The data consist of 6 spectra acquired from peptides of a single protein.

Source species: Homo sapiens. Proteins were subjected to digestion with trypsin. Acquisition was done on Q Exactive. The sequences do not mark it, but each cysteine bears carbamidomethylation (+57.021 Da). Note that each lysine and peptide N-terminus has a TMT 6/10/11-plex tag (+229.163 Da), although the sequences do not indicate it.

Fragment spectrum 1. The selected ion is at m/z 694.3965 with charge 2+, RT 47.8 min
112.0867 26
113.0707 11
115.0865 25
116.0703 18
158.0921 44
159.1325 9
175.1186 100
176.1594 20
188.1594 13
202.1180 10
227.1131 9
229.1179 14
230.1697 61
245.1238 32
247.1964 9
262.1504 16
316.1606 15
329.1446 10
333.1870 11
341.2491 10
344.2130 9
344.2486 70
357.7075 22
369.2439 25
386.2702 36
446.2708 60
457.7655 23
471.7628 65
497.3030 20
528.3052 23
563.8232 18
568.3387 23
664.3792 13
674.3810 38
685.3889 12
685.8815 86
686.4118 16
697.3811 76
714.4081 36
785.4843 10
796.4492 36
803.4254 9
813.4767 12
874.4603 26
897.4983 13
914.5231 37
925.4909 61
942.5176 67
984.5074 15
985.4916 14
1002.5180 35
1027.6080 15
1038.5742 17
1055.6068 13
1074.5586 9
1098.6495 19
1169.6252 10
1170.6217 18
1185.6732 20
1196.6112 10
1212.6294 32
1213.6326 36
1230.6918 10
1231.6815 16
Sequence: RQAEVELASR
ID confidence: 99%
Fragment assignments: 112.0867: immonium R-NH3, 158.0921: y1-NH3, 175.1186: y1, 229.1179: int EV, 230.1697: cleaved tag, 245.1238: y2-NH3, 262.1504: y2, 316.1606: y3-NH3, 329.1446: int QAE, 333.1870: y3, 386.2702: b1, 446.2708: y4, 471.7628: b6²⁺, 497.3030: b2-NH3, 528.3052: b7²⁺, 563.8232: b8²⁺, 568.3387: b3-NH3, 674.3810: y6, 685.3889: prec-H2O²⁺, 685.8815: prec-NH3²⁺, 686.4118: a4, 697.3811: b4-NH3, 714.4081: b4, 785.4843: a5, 796.4492: b5-NH3, 803.4254: y7, 813.4767: b5, 874.4603: y8, 914.5231: a6, 925.4909: b6-NH3, 942.5176: b6, 984.5074: y9-H2O, 985.4916: y9-NH3, 1002.5180: y9, 1027.6080: a7, 1038.5742: b7-NH3, 1055.6068: b7

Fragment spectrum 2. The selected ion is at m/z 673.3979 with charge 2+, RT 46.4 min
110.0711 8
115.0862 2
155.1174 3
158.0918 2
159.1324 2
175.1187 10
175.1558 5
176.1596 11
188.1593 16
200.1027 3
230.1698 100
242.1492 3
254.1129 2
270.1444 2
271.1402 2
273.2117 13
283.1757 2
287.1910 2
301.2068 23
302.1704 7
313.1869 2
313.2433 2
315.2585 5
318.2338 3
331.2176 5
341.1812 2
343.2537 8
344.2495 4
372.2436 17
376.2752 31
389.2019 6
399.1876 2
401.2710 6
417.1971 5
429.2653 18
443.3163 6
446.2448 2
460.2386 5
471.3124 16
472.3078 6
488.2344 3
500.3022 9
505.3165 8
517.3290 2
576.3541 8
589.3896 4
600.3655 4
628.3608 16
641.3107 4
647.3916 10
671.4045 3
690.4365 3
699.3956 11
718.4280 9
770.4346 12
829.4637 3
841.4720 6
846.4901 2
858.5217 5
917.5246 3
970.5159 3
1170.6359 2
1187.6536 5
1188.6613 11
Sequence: AQAQAAAEK
ID confidence: 99%
Fragment assignments: 230.1698: cleaved tag, 271.1402: int AQA, 273.2117: a1, 301.2068: b1, 376.2752: y1, 401.2710: a2, 429.2653: b2, 472.3078: a3, 500.3022: b3, 505.3165: y2, 576.3541: y3, 600.3655: a4, 628.3608: b4, 647.3916: y4, 671.4045: a5, 699.3956: b5, 718.4280: y5, 770.4346: b6, 829.4637: y6-NH3, 841.4720: b7, 846.4901: y6, 917.5246: y7, 970.5159: b8

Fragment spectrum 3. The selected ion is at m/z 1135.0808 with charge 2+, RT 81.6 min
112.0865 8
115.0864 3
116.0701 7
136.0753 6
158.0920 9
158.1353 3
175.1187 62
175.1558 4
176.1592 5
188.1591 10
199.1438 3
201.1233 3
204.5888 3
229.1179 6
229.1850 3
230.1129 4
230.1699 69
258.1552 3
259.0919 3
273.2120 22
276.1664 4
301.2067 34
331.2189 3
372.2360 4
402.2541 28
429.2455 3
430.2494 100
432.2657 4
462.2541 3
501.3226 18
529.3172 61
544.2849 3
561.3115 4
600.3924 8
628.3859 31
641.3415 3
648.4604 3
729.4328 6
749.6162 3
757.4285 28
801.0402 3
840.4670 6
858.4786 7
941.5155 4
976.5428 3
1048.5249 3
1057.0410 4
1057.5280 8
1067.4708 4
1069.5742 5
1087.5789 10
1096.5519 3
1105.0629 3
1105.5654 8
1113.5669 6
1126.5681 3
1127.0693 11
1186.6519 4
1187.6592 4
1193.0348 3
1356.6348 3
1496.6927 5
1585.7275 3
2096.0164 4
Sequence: AEVVETTQVYTEEETRR
ID confidence: 99%
Fragment assignments: 112.0865: immonium R-NH3, 136.0753: immonium Y, 158.0920: y1-NH3, 175.1187: y1, 199.1438: int VV, 201.1233: int EV-CO, 229.1179: int EV, 230.1129: int TQ, 230.1699: cleaved tag, 258.1552: int TR, 259.0919: int EE, 273.2120: a1, 301.2067: b1, 331.2189: y2, 402.2541: a2, 430.2494: b2, 432.2657: y3, 501.3226: a3, 529.3172: b3, 544.2849: y4-NH3, 561.3115: y4, 600.3924: a4, 628.3859: b4, 729.4328: a5, 757.4285: b5, 840.4670: b6-H2O, 858.4786: b6, 941.5155: b7-H2O, 1069.5742: b8-H2O, 1087.5789: b8, 1126.5681: prec-NH3²⁺, 1186.6519: b9, 1187.6592: b9 M+1

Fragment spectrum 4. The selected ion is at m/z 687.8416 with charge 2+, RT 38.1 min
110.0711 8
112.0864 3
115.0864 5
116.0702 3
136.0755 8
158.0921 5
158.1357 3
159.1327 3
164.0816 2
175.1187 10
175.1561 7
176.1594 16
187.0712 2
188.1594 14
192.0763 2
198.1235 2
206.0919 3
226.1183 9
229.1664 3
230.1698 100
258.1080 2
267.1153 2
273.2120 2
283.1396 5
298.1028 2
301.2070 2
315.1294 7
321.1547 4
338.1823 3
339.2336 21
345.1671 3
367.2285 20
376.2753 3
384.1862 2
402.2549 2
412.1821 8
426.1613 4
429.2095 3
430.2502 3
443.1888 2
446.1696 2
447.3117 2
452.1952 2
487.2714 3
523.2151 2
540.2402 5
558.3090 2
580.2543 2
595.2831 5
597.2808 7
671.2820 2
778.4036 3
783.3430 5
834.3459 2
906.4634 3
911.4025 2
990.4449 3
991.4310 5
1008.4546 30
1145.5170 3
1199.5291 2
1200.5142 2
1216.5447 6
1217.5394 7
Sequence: HPQGEQMYR
ID confidence: 99%
Fragment assignments: 110.0711: immonium H, 112.0864: immonium R-NH3, 136.0755: immonium Y, 158.0921: y1-NH3, 175.1187: y1, 230.1698: cleaved tag, 283.1396: int PQG, 315.1294: int QGE, 321.1547: y2-NH3, 338.1823: y2, 339.2336: a1, 367.2285: b1, 412.1821: int PQGE, 443.1888: int QGEQ, 446.1696: int GEQM, 452.1952: y3-NH3, 540.2402: int PQGEQ, 580.2543: y4-NH3, 597.2808: y4, 671.2820: int PQGEQM, 778.4036: b5, 783.3430: y6, 906.4634: b6, 911.4025: y7, 990.4449: y8-H2O, 991.4310: y8-NH3, 1008.4546: y8

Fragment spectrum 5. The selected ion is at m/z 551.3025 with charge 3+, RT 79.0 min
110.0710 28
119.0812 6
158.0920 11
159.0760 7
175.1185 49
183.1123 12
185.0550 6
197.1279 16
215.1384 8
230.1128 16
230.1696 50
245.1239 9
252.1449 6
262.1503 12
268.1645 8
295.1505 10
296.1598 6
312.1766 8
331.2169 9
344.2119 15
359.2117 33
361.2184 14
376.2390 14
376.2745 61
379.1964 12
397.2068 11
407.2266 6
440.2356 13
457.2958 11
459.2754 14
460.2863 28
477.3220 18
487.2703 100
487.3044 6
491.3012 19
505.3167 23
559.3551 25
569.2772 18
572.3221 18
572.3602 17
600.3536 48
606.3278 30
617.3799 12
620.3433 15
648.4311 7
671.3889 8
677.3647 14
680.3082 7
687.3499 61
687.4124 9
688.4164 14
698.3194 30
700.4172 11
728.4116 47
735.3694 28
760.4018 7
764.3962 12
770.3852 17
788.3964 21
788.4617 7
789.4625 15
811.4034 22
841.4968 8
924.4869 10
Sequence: EQLQLLEEQHR
ID confidence: 99%
Fragment assignments: 110.0710: immonium H, 158.0920: y1-NH3, 175.1185: y1, 230.1696: cleaved tag, 295.1505: y2-NH3, 312.1766: y2, 331.2169: a1, 359.2117: b1, 440.2356: y3, 459.2754: a2, 487.2703: b2, 569.2772: y4, 572.3602: a3, 600.3536: b3, 680.3082: y5-H2O, 698.3194: y5, 700.4172: a4, 728.4116: b4, 811.4034: y6, 841.4968: b5, 924.4869: y7

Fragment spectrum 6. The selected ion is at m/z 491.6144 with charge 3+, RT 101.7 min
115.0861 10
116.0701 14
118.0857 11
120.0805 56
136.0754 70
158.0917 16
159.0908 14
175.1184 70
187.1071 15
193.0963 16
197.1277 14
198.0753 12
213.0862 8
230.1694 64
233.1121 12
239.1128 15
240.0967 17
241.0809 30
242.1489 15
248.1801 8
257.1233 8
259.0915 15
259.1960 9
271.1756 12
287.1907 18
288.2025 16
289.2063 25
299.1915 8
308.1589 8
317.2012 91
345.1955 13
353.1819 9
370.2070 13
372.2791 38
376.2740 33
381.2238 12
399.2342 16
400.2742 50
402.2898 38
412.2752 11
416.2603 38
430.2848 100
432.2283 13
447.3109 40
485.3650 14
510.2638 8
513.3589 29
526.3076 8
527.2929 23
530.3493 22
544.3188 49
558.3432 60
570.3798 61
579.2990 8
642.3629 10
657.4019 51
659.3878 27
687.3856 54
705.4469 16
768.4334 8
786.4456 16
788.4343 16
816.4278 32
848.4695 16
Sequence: SIQEELQQLR
ID confidence: 99%
Fragment assignments: 158.0917: y1-NH3, 175.1184: y1, 230.1694: cleaved tag, 241.0809: int EE-H2O, 242.1489: int IQ, 257.1233: int QQ, 259.0915: int EE, 271.1756: y2-NH3, 288.2025: y2, 289.2063: a1, 317.2012: b1, 370.2070: int LQQ, 399.2342: y3-NH3, 402.2898: a2, 412.2752: b2-H2O, 416.2603: y3, 430.2848: b2, 526.3076: y4-H2O, 527.2929: y4-NH3, 530.3493: a3, 544.3188: y4, 558.3432: b3, 657.4019: y5, 659.3878: a4, 687.3856: b4, 768.4334: y6-H2O, 786.4456: y6, 788.4343: a5, 816.4278: b5

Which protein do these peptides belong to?
Plectin (PLEC, Q15149).